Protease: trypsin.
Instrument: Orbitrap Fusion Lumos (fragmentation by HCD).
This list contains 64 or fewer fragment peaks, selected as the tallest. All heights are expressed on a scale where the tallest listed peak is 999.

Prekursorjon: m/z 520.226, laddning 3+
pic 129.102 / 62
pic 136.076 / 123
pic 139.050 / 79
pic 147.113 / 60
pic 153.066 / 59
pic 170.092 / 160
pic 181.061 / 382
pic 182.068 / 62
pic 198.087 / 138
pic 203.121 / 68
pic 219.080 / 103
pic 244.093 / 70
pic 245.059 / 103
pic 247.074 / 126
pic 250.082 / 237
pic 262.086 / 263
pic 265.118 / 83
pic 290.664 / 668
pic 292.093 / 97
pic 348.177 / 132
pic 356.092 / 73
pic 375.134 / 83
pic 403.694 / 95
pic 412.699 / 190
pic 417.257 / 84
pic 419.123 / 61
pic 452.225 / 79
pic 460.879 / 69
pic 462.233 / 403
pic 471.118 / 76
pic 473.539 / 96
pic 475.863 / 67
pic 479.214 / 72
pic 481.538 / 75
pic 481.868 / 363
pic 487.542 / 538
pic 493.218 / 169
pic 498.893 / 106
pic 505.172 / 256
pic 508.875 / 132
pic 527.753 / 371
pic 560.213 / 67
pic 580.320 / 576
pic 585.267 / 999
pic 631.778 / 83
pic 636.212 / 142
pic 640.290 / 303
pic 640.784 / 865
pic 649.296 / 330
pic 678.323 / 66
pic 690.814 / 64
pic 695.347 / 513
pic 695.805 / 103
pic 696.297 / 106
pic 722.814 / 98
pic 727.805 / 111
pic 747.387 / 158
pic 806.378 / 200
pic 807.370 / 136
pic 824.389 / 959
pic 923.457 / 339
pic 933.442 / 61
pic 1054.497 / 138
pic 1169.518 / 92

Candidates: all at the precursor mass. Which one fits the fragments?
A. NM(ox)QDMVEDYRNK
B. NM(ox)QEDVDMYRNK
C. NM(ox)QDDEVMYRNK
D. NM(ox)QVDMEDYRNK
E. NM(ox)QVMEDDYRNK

Which one? A, NM(ox)QDMVEDYRNK.

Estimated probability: 0.99
Marked peaks: y1-H2O+ at 129.102, Imm-Y at 136.076, y1+ at 147.113, b2-CH4SO+ at 198.087, int(DM-CO) at 219.080, int(QD) at 244.093, b2-NH3+ at 245.059, int(DM) at 247.074, b2+ at 262.086, y4++ at 290.664, y5++ at 348.177, int(QDM) at 375.134, y6-H2O++ at 403.694, y6++ at 412.699, y3+ at 417.257, y7++ at 462.233, precursor-CH4SO+++ at 498.893, b4+ at 505.172, y8++ at 527.753, y4+ at 580.320, y9++ at 585.267, b5+ at 636.212, y10-H2O++ at 640.290, y10-NH3++ at 640.784, y10++ at 649.296, y5-NH3+ at 678.323, y11-CH4SO++ at 690.814, y5+ at 695.347, y11++ at 722.814, y6-H2O+ at 806.378, y6-NH3+ at 807.370, y6+ at 824.389, y7+ at 923.457, y8+ at 1054.497, y9+ at 1169.518